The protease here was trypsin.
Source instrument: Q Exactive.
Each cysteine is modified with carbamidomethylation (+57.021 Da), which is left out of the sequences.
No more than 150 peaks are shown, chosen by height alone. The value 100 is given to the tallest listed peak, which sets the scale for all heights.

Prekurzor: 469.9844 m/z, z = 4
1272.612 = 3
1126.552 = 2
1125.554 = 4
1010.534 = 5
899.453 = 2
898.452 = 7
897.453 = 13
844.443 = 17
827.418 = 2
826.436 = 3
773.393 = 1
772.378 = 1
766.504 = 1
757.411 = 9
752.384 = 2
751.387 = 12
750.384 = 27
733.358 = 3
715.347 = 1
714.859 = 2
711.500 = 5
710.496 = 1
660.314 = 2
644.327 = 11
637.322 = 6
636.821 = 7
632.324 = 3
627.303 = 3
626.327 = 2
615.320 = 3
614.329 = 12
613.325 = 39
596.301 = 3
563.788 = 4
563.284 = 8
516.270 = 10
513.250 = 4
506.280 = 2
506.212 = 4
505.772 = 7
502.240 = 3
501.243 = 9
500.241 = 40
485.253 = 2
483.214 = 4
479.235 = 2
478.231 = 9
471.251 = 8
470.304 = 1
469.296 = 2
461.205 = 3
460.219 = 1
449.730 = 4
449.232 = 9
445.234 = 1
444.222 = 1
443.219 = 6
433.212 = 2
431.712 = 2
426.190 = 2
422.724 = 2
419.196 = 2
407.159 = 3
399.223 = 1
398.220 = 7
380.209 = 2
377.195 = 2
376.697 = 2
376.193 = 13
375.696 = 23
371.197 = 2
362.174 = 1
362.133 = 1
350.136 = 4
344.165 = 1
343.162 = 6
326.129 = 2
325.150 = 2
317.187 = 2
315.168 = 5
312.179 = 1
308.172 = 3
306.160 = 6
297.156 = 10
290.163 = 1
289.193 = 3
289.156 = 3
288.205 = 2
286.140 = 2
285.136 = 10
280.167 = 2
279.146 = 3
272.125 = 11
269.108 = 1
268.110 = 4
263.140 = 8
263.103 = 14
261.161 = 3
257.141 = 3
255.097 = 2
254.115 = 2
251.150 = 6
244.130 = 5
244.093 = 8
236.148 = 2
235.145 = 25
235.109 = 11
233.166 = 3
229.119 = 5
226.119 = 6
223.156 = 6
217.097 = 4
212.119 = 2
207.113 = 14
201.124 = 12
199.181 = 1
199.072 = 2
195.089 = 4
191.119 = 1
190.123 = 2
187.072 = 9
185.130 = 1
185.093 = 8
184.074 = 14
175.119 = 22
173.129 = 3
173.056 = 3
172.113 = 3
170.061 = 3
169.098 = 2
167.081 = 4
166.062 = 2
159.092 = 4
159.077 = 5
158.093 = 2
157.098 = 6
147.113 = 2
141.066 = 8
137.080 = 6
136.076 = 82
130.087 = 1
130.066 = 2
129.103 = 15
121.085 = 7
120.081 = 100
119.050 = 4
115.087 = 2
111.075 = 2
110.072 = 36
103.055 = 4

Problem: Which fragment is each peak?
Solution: y(1) +R = 175.119, y(2) +M = 306.160, y(3) +H = 443.219, y(4) +G = 500.241, y(5) +L = 613.325, y(6) +H = 750.384, y(6)(2+) = 375.696, y(7) +F = 897.453, y(7)(2+) = 449.232, y(8) +L = 1010.534, y(8)(2+) = 505.772, y(9) +D = 1125.554, y(9)(2+) = 563.284, y(10)(2+) +F = 636.821, y(12)(2+) +GV = 714.859, y(13)(2+) +D = 772.378, b(2) +VY = 263.140, y(1)-NH3 = 158.093, y(3)-NH3 = 426.190, y(4)-NH3 = 483.214, y(5)-NH3 = 596.301, y(6)-NH3 = 733.358, a(2) = 235.145, int GV-CO = 129.103, int GV = 157.098, int AD-CO = 159.077, int DG = 173.056, int AD = 187.072, int GH = 195.089, int DL-CO = 201.124, int YA-CO = 207.113, int HL-CO = 223.156, int DL = 229.119, int LF-CO = 233.166, int YA = 235.109, int ADG = 244.093, int HL = 251.150, int FH-CO = 257.141, int LF = 261.161, int FD = 263.103, int HM = 269.108, int DGV = 272.125, int FH = 285.136, int HLG = 308.172, int GHM = 326.129, int ADGV = 343.162, int YAD = 350.136, int VFD = 362.174, int LFH = 398.220, int YADG = 407.159, int DGVF = 419.196, int HLGH = 445.234, int DLFH = 513.250, immonium H = 110.072, immonium F = 120.081, immonium Y = 136.076, immonium H M+1 = 111.075, immonium F M+1 = 121.085, immonium Y M+1 = 137.080, a(2) M+1 = 236.148, int FH M+1 = 286.140, int ADGV M+1 = 344.165, int LFH M+1 = 399.223, y(3) M+1 = 444.222, y(7)(2+) M+1 = 449.730, y(4) M+1 = 501.243, y(9)(2+) M+1 = 563.788, y(5) M+1 = 614.329, y(10)(2+) M+1 = 637.322, y(6) M+1 = 751.387, y(6) M+2 = 752.384, y(7) M+1 = 898.452, y(7) M+2 = 899.453, y(9) M+1 = 1126.552

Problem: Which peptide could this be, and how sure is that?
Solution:
  VYADGVFDLFHLGHMR (99%)

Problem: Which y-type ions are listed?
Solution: y1, y2, y3, y4, y5, y6, y7, y8, y9, y10, y12 and y13.